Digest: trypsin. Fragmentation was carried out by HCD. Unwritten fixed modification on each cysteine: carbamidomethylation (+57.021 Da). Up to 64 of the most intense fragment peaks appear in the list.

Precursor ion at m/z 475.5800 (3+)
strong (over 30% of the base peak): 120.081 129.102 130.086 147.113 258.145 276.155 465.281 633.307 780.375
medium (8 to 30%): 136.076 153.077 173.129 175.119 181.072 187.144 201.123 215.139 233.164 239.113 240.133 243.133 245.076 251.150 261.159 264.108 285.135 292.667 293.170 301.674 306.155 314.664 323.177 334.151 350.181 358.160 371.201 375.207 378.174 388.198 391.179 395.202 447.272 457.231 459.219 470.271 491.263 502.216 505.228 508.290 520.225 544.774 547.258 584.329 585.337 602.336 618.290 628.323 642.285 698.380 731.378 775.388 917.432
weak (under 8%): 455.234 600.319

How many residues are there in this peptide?
11 residues in total.

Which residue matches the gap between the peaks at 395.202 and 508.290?
Gap of 113.088 observed, consistent with residue mass 113.084 for leucine or isoleucine (L/I).

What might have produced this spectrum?
[Carbamyl]-HTLLHFLEDEK 90%

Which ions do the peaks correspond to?
147.113 [y1], 276.155 [y2], 391.179 [y3], 520.225 [y4], 633.307 [y5], 780.375 [y6], 917.432 [y7], 459.219 [y7++], 181.072 [b1], 395.202 [b3], 508.290 [b4], 323.177 [b5++], 129.102 [y1-H2O], 130.086 [y1-NH3], 258.145 [y2-H2O], 502.216 [y4-H2O], 264.108 [b2-H2O], 153.077 [a1], 187.144 [int. TL-CO], 215.139 [int. TL], 233.164 [int. FL-CO], 243.133 [int. LE], 245.076 [int. ED], 251.150 [int. LH], 261.159 [int. FL], 285.135 [int. HF], 358.160 [int. LED], 465.281 [int. TLLH], 505.228 [int. FLED], 120.081 [imm. F]

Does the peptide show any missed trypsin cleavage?
None present.

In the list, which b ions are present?
b1, b3, b4 and b5.

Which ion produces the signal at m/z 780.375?
Ion: y6. m/z: 780.375. Corresponds to the last 6 residues (FLEDEK), charge 1+.

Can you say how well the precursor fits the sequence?
Expected m/z 475.5771; deviation +6.0 ppm.